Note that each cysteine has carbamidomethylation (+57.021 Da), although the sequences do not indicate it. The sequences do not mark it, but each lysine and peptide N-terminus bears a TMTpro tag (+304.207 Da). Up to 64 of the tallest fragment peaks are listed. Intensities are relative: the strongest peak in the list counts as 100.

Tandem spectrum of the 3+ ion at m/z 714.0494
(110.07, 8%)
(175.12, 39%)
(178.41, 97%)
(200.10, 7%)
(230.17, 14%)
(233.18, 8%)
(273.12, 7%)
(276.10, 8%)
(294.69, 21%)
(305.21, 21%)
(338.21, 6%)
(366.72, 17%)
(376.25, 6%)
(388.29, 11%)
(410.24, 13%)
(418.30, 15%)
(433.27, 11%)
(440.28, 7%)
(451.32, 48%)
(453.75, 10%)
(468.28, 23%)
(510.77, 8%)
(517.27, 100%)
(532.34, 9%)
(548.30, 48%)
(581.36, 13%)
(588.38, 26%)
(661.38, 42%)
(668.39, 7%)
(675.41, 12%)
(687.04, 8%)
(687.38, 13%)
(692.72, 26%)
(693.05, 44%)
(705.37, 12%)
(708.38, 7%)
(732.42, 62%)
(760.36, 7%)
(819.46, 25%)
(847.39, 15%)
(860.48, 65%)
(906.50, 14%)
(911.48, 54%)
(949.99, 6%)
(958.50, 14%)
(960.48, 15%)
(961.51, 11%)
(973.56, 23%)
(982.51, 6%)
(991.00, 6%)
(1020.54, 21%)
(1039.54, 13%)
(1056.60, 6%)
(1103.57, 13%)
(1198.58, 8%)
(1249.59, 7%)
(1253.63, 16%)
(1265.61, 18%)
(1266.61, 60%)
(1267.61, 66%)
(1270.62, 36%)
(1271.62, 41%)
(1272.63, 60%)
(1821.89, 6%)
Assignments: 451.32 y1, 588.38 y2, 294.69 y2 2+, 675.41 y3, 338.21 y3 2+, 366.72 y4 2+, 819.46 y5, 410.24 y5 2+, 906.50 y6, 453.75 y6 2+, 1020.54 y7, 510.77 y7 2+, 433.27 b1, 548.30 b2, 661.38 b3, 732.42 b4, 860.48 b5, 973.56 b6, 1056.60 b7-CH4SO, 1103.57 b7-NH3, 692.72 prec-CH4SO 3+, 708.38 prec-NH3 3+, 110.07 imm. H, 305.21 cleaved tag, 693.05 prec-CH4SO 3+ isotope
What it could be:
1) QDLAQLM[Oxidation]NSSGSHK (confidence 99%)
PTMs: oxidation on M7 | Chemical formula: C77[13C]14H152N22[15N]4O30S | Theoretical neutral mass: 2139.1239 Da | Precursor mass error: +1.1 ppm | Protein's organism: Homo sapiens | Neutral mass: 2139.126 Da | Order not fixed by the main ion series: none
Likely interfering peptide: YLSGADAGVDR (2+), giving 175.12 y1, 517.27 y5, 581.36 b2, 668.39 b3, 760.36 y8, 847.39 y9, 911.48 b6, 960.48 y10, 1039.54 b8, 1253.63 b10

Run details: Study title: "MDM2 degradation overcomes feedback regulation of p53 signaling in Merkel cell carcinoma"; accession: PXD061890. The sample was taken from Homo sapiens. The protease here was trypsin. The peptide ions were fragmented by HCD; the mass spectrometer was Orbitrap Fusion Lumos.